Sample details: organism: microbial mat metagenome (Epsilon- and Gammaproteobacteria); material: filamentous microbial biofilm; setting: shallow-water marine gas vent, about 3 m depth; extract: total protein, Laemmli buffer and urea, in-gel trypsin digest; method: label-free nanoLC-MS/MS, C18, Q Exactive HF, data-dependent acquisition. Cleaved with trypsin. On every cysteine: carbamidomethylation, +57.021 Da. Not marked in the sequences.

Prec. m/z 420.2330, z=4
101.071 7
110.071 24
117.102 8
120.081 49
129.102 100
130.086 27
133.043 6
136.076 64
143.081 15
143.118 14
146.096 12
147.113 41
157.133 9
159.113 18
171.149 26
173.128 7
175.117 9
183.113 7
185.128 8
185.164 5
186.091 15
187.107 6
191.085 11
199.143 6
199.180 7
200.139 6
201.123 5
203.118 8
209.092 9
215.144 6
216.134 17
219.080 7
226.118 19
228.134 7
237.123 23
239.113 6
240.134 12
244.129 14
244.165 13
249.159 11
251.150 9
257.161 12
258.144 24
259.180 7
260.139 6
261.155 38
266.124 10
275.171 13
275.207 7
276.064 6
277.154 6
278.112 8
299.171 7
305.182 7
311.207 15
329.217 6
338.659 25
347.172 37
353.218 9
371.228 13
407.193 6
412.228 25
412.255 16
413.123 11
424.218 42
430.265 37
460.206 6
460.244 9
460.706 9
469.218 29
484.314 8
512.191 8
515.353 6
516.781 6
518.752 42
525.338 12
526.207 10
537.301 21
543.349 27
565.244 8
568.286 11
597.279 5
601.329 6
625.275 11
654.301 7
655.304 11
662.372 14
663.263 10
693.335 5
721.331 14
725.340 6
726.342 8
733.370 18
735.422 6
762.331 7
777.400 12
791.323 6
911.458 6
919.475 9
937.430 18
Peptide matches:
1. SKITIVVCDHIHQK (0.99)
Share of listed intensity explained: 40%
Bonds covered: 11 of 13
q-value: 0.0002
Fragment assignments: 129.10 = y1-H2O; 518.75 = y8++; 147.11 = y1; 430.27 = b4; 469.22 = y7++; 543.35 = b5; 130.09 = y1-NH3; 412.23 = y3; 110.07 = Imm-H; 258.14 = y2-NH3; 937.43 = y7; 216.13 = b2; 412.26 = b4-H2O; 311.21 = b3-H2O; 662.37 = y5; 275.17 = y2; 777.40 = y6; 257.16 = y2-H2O; 525.34 = b5-H2O; 413.12 = int CDH; 568.29 = y9++; 526.21 = int CDHI; 460.71 = y7-NH3++; 512.19 = int VCDH; 101.07 = Imm-Q; 515.35 = a5; 329.22 = b3; 133.04 = Imm-C(cam)